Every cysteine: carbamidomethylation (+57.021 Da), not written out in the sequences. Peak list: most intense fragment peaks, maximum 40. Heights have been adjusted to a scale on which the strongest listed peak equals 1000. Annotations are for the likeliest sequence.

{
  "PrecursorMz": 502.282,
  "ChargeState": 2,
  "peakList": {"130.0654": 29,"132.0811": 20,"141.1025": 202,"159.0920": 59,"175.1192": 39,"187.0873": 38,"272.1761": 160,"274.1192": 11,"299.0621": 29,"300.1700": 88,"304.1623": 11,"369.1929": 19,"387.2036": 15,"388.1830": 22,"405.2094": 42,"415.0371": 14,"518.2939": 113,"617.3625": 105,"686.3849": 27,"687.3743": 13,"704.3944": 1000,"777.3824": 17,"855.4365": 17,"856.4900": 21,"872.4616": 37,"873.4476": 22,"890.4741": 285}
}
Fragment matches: y1 +R at 175.1192 | y2 +E at 304.1623 | y3 +T at 405.2094 | y4 +L at 518.2939 | y5 +V at 617.3625 | y6 +S at 704.3944 | y7 +W at 890.4741 | b2 +IW at 300.1700 | b3 +S at 387.2036 | y3-17 at 388.1830 | y6-18 at 686.3849 | y6-17 at 687.3743 | y7-18 at 872.4616 | y7-17 at 873.4476 | b3-18 at 369.1929 | a2 at 272.1761 | int WS at 274.1192 | immonium W at 159.0920
Call: IWSVLTER (firm, 99%)
PTMs: none
Monoisotopic mass: 1002.5498 Da
Intensity explained: 84%
Bond coverage: 7 of 7
Protein match: Leucine-rich PPR motif-containing protein, mitochondrial (LOC113497831, A0A7E5VYJ3)
Position in protein: 125-132
Observed mass: 1002.549 Da
Order not fixed by the main ion series: none

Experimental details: The study's record names Spodoptera frugiperda and Trichoplusia ni. Recorded for this sample: strain: High Five; material: cells; extract: tryptic peptides, high pH reversed-phase prefractionated; method: MaxQuant Andromeda peak list, HCD FTMS. The enzyme used for digestion was trypsin. These are deconvoluted peaks, so an ion of higher charge, the precursor included, can appear at its 1+ m/z.